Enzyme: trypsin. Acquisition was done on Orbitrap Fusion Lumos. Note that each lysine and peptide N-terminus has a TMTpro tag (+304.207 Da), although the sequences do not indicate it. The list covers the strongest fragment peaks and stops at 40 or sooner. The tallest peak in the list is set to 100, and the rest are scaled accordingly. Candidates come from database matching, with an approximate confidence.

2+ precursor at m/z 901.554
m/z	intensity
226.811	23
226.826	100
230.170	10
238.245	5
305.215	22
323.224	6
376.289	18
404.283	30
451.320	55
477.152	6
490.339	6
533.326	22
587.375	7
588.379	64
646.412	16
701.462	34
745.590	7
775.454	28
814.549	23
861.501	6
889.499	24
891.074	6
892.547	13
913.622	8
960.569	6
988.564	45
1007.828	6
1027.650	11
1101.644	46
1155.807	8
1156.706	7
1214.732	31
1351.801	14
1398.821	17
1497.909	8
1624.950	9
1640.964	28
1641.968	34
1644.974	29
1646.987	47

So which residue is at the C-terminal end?
Lysine, i.e. K.

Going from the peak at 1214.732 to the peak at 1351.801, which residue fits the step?
Here the gap is 137.069, a match for histidine (H) with its residue mass of 137.059.

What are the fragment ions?
y1 +K	451.320
y2 +H	588.379
y3 +L	701.462
y4 +L	814.549
y5 +V	913.622
y6 +N	1027.650
y7 +E	1156.706
y9 +EL	1398.821
b1 +V	404.283
b2 +E	533.326
b3 +L	646.412
b4 +E	775.454
b5 +N	889.499
b6 +V	988.564
b7 +L	1101.644
b8 +L	1214.732
b9 +H	1351.801
a1	376.289
a5	861.501
a6	960.569
prec-H2O++	892.547
whole tag	305.215

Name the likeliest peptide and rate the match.
VELENVLLHK - confident

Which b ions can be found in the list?
b1, b2, b3, b4, b5, b6, b7, b8 and b9.